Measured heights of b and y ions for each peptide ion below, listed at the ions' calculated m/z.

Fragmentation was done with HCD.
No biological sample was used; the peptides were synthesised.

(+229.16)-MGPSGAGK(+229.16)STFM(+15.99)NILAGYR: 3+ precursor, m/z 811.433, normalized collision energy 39
mz=175.1190 | height=894 | id=y1
mz=338.1823 | height=53 | id=y2
mz=361.2107 | height=999 | id=b1
mz=395.2037 | height=263 | id=y3
mz=418.2321 | height=526 | id=b2
mz=466.2408 | height=315 | id=y4
mz=572.8311 | height=421 | id=b8^2
mz=579.3250 | height=210 | id=y5
mz=616.3471 | height=368 | id=b9^2
mz=659.3384 | height=158 | id=b5
mz=666.8709 | height=421 | id=b10^2
mz=692.4090 | height=158 | id=y6
mz=730.3755 | height=210 | id=b6
mz=740.4052 | height=421 | id=b11^2
mz=787.3970 | height=53 | id=b7
mz=806.4519 | height=368 | id=y7
mz=870.9443 | height=158 | id=b13^2
mz=927.4863 | height=158 | id=b14^2
mz=1036.5435 | height=210 | id=y18^2
mz=1129.5894 | height=53 | id=b18^2

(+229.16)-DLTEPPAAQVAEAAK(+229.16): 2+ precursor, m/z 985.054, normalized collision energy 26
mz=345.1971 | height=111 | id=b1
mz=376.2757 | height=111 | id=y1
mz=458.2812 | height=111 | id=b2
mz=518.3500 | height=111 | id=y3
mz=559.3289 | height=111 | id=b3
mz=641.3718 | height=444 | id=y11^2
mz=688.3715 | height=999 | id=b4
mz=1281.7365 | height=444 | id=y11

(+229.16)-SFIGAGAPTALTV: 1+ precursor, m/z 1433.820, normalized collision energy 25
mz=317.2022 | height=20 | id=b1
mz=464.2707 | height=50 | id=b2
mz=577.3547 | height=170 | id=b3
mz=601.3555 | height=130 | id=y6
mz=634.3762 | height=90 | id=b4
mz=672.3926 | height=20 | id=y7
mz=705.4133 | height=210 | id=b5
mz=762.4348 | height=160 | id=b6
mz=800.4512 | height=10 | id=y9
mz=833.4719 | height=999 | id=b7
mz=857.4727 | height=60 | id=y10
mz=930.5247 | height=20 | id=b8
mz=970.5568 | height=20 | id=y11
mz=1031.5723 | height=110 | id=b9
mz=1102.6094 | height=230 | id=b10
mz=1117.6252 | height=20 | id=y12
mz=1215.6935 | height=340 | id=b11
mz=1316.7412 | height=190 | id=b12

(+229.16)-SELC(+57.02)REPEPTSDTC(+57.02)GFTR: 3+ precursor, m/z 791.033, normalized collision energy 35
mz=175.1190 | height=400 | id=y1
mz=276.1666 | height=67 | id=y2
mz=317.2022 | height=100 | id=b1
mz=438.2340 | height=400 | id=b5^2
mz=446.2448 | height=366 | id=b2
mz=480.2565 | height=166 | id=y4
mz=502.7552 | height=266 | id=b6^2
mz=551.2816 | height=67 | id=b7^2
mz=559.3289 | height=400 | id=b3
mz=571.2507 | height=100 | id=y10^2
mz=615.8029 | height=699 | id=b8^2
mz=640.2872 | height=100 | id=y5
mz=664.3293 | height=33 | id=b9^2
mz=714.8531 | height=100 | id=b10^2
mz=719.3596 | height=200 | id=b4
mz=741.3348 | height=932 | id=y6
mz=758.3692 | height=67 | id=b11^2
mz=815.8826 | height=733 | id=b12^2
mz=826.8703 | height=33 | id=y14^2
mz=856.3618 | height=100 | id=y7
mz=866.4065 | height=100 | id=b13^2
mz=875.4606 | height=33 | id=b5
mz=943.3938 | height=233 | id=y8
mz=946.4218 | height=100 | id=b14^2
mz=963.4277 | height=133 | id=y16^2
mz=974.9326 | height=266 | id=b15^2
mz=1004.5032 | height=33 | id=b6
mz=1027.9490 | height=67 | id=y17^2
mz=1044.4415 | height=200 | id=y9
mz=1048.4668 | height=100 | id=b16^2
mz=1098.9906 | height=166 | id=b17^2
mz=1141.4943 | height=999 | id=y10
mz=1230.5986 | height=67 | id=b8
mz=1270.5369 | height=67 | id=y11
mz=1367.5896 | height=500 | id=y12
mz=1496.6322 | height=67 | id=y13

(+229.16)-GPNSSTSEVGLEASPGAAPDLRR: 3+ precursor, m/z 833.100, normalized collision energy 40
mz=175.1190 | height=729 | id=y1
mz=222.6557 | height=400 | id=y3^2
mz=287.1917 | height=210 | id=b1
mz=328.6956 | height=50 | id=y5^2
mz=331.2201 | height=80 | id=y2
mz=364.2141 | height=40 | id=y6^2
mz=444.3041 | height=290 | id=y3
mz=476.7698 | height=310 | id=y9^2
mz=498.2874 | height=210 | id=b3
mz=520.2858 | height=50 | id=y10^2
mz=555.8044 | height=70 | id=y11^2
mz=585.3194 | height=260 | id=b4
mz=620.3256 | height=20 | id=y12^2
mz=656.3839 | height=60 | id=y5
mz=672.3514 | height=300 | id=b5
mz=727.4210 | height=70 | id=y6
mz=754.9126 | height=60 | id=y15^2
mz=773.3991 | height=300 | id=b6
mz=855.4796 | height=50 | id=y8
mz=860.4312 | height=340 | id=b7
mz=913.4738 | height=20 | id=y18^2
mz=952.5323 | height=130 | id=y9
mz=989.4737 | height=999 | id=b8
mz=1039.5643 | height=60 | id=y10
mz=1088.5421 | height=240 | id=b9
mz=1110.6014 | height=60 | id=y11
mz=1145.5636 | height=649 | id=b10
mz=1162.0900 | height=40 | id=b22^2
mz=1258.6477 | height=90 | id=b11
mz=1387.6903 | height=80 | id=b12
mz=1409.7495 | height=40 | id=y14
mz=1458.7274 | height=40 | id=b13

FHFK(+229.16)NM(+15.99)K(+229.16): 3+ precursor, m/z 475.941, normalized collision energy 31
mz=285.1346 | height=999 | id=b2
mz=376.2757 | height=219 | id=y1
mz=395.2341 | height=195 | id=b4^2
mz=432.2030 | height=207 | id=b3
mz=452.2556 | height=85 | id=b5^2
mz=497.8096 | height=329 | id=y4^2
mz=523.3112 | height=61 | id=y2
mz=571.3438 | height=987 | id=y5^2
mz=637.3541 | height=122 | id=y3

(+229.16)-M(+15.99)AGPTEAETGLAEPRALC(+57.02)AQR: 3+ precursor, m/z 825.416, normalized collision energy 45
mz=175.1190 | height=999 | id=y1
mz=303.1775 | height=90 | id=y2
mz=374.2146 | height=140 | id=y3
mz=377.2056 | height=180 | id=b1
mz=448.2427 | height=90 | id=b2
mz=486.2638 | height=869 | id=y8^2
mz=505.2642 | height=210 | id=b3
mz=534.2453 | height=210 | id=y4
mz=586.3036 | height=30 | id=y10^2
mz=642.8457 | height=40 | id=y11^2
mz=647.3293 | height=170 | id=y5
mz=671.3564 | height=90 | id=y12^2
mz=703.3646 | height=90 | id=b5
mz=718.3665 | height=400 | id=y6
mz=721.8802 | height=170 | id=y13^2
mz=821.9201 | height=90 | id=y15^2
mz=832.4072 | height=100 | id=b6
mz=886.4414 | height=70 | id=y16^2
mz=903.4443 | height=70 | id=b7
mz=971.5203 | height=120 | id=y8
mz=985.4916 | height=70 | id=y18^2
mz=1014.0024 | height=60 | id=y19^2
mz=1032.4869 | height=40 | id=b8
mz=1049.5209 | height=90 | id=y20^2

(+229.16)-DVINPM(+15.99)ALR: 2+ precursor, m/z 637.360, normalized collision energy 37
mz=175.1190 | height=390 | id=y1
mz=288.2030 | height=60 | id=y2
mz=345.1971 | height=390 | id=b1
mz=359.2401 | height=90 | id=y3
mz=444.2656 | height=360 | id=b2
mz=557.3496 | height=420 | id=b3
mz=603.3283 | height=30 | id=y5
mz=671.3926 | height=999 | id=b4
mz=717.3712 | height=20 | id=y6
mz=768.4453 | height=50 | id=b5
mz=830.4553 | height=20 | id=y7
mz=915.4807 | height=20 | id=b6
mz=929.5237 | height=30 | id=y8
mz=986.5178 | height=20 | id=b7
mz=1099.6019 | height=10 | id=b8